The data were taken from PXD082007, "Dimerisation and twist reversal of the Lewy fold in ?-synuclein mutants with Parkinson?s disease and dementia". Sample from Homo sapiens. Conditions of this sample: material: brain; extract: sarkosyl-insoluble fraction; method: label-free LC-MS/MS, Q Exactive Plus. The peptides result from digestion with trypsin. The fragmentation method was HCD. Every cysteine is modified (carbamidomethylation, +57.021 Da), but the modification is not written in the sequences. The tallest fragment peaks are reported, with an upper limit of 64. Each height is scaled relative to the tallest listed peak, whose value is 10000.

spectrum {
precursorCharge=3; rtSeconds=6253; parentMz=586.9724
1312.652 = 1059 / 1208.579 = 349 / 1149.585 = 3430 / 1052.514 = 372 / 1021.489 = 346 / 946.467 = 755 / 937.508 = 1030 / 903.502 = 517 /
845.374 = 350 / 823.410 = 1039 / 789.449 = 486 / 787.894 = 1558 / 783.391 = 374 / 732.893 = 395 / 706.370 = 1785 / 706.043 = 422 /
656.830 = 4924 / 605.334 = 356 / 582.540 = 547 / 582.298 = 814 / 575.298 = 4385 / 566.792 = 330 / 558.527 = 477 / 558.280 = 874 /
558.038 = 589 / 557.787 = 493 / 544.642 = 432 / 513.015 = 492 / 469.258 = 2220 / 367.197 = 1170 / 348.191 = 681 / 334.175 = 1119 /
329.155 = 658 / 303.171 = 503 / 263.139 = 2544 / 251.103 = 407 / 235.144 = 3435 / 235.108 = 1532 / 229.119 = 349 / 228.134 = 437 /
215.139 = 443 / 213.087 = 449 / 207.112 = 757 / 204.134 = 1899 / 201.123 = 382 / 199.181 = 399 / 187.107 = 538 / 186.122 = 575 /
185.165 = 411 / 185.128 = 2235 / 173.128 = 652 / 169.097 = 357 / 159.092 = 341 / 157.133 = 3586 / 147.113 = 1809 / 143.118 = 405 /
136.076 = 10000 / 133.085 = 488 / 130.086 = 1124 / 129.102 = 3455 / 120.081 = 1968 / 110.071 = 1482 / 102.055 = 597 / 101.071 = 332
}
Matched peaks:
147.113,y1
204.134,y2
367.197,y3
937.508,y8
469.258,y8^2
1149.585,y10
575.298,y10^2
1312.652,y11
656.830,y11^2
706.370,y12^2
787.894,y13^2
823.410,y14^2
185.128,b2
348.191,b3
129.102,y1-H2O
130.086,y1-NH3
186.122,y2-H2O
187.107,y2-NH3
157.133,a2
207.112,internal-AY-CO
213.087,internal-PD
235.108,internal-AY
235.144,internal-YV-CO
263.139,internal-YV
334.175,internal-AYV
102.055,imm(E)
136.076,imm(Y)
Ranking:
#1 IAYVYPDERTALYGK (confidence 99%)
Elemental formula: C82H123N19O24; Monoisotopic mass: 1757.8988 Da; Precursor mass error: -2.0 ppm; Intensity explained: 75%; Backbone bonds with an ion: 9 of 14; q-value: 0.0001; Protein's organism: Homo sapiens